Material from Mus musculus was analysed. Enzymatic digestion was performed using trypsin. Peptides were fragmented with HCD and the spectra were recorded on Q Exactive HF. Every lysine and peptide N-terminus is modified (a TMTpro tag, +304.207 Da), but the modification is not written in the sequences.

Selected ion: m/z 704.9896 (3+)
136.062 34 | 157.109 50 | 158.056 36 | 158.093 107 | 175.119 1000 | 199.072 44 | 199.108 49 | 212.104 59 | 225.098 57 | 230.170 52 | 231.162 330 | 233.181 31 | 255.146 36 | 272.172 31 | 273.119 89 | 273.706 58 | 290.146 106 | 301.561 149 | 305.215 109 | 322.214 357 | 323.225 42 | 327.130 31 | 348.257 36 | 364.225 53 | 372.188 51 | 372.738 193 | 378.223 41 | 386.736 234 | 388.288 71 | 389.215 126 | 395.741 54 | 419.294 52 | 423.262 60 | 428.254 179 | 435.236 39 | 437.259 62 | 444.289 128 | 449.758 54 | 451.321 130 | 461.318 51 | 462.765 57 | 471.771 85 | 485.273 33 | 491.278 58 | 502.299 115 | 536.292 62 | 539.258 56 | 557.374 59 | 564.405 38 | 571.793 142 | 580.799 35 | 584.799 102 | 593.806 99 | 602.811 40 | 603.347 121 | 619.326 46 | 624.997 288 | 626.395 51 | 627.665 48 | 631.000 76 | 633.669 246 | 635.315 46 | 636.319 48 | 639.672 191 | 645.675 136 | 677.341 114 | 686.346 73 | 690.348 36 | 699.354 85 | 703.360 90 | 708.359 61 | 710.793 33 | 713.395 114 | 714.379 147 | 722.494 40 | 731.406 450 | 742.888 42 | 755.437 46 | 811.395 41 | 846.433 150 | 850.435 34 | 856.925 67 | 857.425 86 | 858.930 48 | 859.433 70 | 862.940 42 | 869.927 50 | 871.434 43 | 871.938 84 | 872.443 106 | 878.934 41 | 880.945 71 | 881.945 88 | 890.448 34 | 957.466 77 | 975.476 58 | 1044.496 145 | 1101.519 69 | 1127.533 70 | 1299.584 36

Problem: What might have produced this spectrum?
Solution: RIS(+79.97)ETS(+79.97)EDQTLVDR (confidence 98%)

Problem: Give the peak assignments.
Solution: 175.119 y1, 290.146 y2, 389.215 y3, 502.299 y4, 603.347 y5, 731.406 y6, 846.433 y7, 975.476 y8, 461.318 b1, 231.162 b1^2, 157.109 y1-18, 158.093 y1-17, 273.119 y2-17, 372.188 y3-17, 485.273 y4-17, 714.379 y6-17, 957.466 y8-18, 1044.496 y9-98, 557.374 b2-17, 322.214 b3-98^2, 386.736 b4-98^2, 437.259 b5-98^2, 305.215 whole tag

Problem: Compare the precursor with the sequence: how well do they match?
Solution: The calculated m/z is 704.9893, so the error is +0.4 ppm.

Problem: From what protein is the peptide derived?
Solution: Histamine H1 receptor (Hrh1, P70174), residues 342 to 355.